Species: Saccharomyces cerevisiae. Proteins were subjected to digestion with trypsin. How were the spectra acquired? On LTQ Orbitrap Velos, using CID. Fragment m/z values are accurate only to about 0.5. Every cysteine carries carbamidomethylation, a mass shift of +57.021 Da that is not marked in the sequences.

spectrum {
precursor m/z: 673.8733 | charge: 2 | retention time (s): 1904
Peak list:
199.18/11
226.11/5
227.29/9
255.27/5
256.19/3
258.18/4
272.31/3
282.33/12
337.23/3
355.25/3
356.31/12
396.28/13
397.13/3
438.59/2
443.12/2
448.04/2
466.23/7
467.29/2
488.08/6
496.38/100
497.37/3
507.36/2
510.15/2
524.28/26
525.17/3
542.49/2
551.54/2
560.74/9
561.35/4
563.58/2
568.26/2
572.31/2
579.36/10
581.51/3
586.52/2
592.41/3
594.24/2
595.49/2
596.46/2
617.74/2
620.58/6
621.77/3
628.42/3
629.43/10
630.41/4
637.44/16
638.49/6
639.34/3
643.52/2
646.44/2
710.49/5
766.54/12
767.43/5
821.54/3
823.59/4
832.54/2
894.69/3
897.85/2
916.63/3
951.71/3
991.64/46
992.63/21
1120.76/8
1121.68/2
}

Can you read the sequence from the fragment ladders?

Converting the precursor at m/z 673.8733 (2+) to neutral mass gives 1345.732 Da.

y series, read from the C-terminus, starting from water plus a proton (19.018):
y 282.33: +263.31 = an unassigned stretch
y 396.28: +113.95 = N
y 524.28: +128.00 = K/Q
y 637.44: +113.16 = L/I
y 766.54: +129.10 = E
y 894.69: +128.15 = K/Q
y 991.64: +96.95 = P
y 1120.76: +129.12 = E
From the last y ion up to MH+: 225.98 = a mass that would fit E + P, or L/I + L/I

Starting from a proton (1.007), the b series reads from the N-terminus:
b2 227.29: +226.28 = a mass that would fit E + P, or L/I + L/I
b3 356.31: +129.02 = E
b5 581.51: +225.20 = a mass that would fit K/Q + P
b6 710.49: +128.98 = E
b7 823.59: +113.10 = L/I
b8 951.71: +128.12 = K/Q
MH+ less water exceeds the last b ion by 377.02, corresponding to an unassigned stretch

Together the steps give <226.28>EP(K/Q)EL(K/Q)N<263.31>, with each open stretch written as its mass. L stands for leucine or isoleucine, which have the same mass.

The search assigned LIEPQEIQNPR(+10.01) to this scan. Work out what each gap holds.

The gap of 226.28 is LI, calculated 226.168.
The gap of 263.31 is PR(+10.01), calculated 263.162.
Its calculated mass is 1345.723 Da, and the precursor gives 1345.732.

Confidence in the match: probable
Ion assignments: 496.38 (y8 2+), 991.64 (y8), 524.28 (y4), 992.63 (y8 iso1), 637.44 (y5), 396.28 (y3), 356.31 (b3), 282.33 (y2), 766.54 (y6), 199.18 (a2), 560.74 (y9 2+), 227.29 (b2), 1120.76 (y9), 638.49 (y5 iso1), 767.43 (y6 iso1), 710.49 (b6), 823.59 (b7), 581.51 (b5), 525.17 (y4 iso1), 894.69 (y7), 951.71 (b8), 397.13 (y3 iso1), 1121.68 (y9 iso1), 507.36 (y4-NH3)